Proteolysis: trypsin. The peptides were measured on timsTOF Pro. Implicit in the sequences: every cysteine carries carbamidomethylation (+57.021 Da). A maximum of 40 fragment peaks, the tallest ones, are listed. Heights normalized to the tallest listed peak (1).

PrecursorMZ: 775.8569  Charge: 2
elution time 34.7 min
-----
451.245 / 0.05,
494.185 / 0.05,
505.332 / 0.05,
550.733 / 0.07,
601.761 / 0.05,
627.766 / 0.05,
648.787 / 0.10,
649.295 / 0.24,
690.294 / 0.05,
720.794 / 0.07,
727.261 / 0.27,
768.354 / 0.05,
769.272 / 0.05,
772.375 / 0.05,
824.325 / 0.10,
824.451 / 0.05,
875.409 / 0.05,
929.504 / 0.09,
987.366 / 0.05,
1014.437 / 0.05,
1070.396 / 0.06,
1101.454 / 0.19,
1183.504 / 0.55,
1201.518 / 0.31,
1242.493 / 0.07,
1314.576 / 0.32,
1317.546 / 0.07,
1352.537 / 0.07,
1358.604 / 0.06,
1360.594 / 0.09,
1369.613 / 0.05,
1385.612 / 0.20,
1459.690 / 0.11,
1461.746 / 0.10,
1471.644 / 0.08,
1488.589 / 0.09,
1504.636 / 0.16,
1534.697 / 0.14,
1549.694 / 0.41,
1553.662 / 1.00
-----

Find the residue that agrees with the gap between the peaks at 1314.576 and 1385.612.
Spacing 71.036 -> alanine (A), residue mass 71.037.

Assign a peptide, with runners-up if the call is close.
* GSEHGGSDPYITLAF | 0.99

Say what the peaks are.
451.245 (y4); 494.185 (b10 2+); 550.733 (b11 2+); 648.787 (b13-H2O 2+); 727.261 (b8); 824.325 (b9); 824.451 (y7); 987.366 (b10); 1183.504 (b12-H2O); 1201.518 (b12); 1314.576 (b13); 1385.612 (b14)